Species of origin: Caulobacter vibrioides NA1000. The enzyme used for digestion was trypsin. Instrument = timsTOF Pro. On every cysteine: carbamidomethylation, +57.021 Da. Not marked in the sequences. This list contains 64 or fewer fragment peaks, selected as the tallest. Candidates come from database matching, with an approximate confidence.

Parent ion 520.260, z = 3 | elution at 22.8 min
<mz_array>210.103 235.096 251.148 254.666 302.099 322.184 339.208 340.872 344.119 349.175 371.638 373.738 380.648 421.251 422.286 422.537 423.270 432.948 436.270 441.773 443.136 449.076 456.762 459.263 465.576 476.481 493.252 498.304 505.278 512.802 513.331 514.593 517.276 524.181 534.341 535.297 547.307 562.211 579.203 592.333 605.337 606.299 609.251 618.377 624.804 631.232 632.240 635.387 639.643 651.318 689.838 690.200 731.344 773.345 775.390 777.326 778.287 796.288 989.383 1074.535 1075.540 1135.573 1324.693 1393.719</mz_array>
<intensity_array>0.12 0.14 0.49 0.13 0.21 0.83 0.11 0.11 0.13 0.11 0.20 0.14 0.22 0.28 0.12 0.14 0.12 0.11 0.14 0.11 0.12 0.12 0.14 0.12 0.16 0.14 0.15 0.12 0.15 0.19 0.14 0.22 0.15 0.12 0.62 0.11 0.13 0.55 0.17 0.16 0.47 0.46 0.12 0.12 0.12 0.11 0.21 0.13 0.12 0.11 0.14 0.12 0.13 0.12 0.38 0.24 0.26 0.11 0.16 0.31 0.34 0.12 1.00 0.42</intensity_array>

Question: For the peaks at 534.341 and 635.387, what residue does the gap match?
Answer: Gap 101.046: threonine (T), residue mass 101.048.

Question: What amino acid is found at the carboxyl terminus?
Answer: Glutamate, written E.

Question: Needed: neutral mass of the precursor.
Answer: 1557.758 Da. Working: subtract the proton mass 1.00728 from the m/z, then multiply by 3.

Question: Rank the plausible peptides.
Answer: LHAIVTKPYGEDSE
ID confidence: very high, 99%
Close rivals: n/a

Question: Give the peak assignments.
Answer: 1324.693: b(12), 322.184: b(3), 534.341: b(5), 562.211: internal PYGED, 251.148: b(2), 605.337: b(11)++, 1393.719: b(13)-H2O, 778.287: y(7)-H2O, 514.593: precursor-NH3+++, 302.099: internal GED, 373.738: b(7)-NH3++, 235.096: y(2), 635.387: b(6), 796.288: y(7)

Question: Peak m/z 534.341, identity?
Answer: You are looking at b(5) at m/z 534.341, which corresponds to the first 5 residues (LHAIV), charge 1+.

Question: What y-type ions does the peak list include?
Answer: y2 and y7.

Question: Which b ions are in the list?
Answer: b2, b3, b5, b6, b11 and b12.

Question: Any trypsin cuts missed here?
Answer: No site was missed.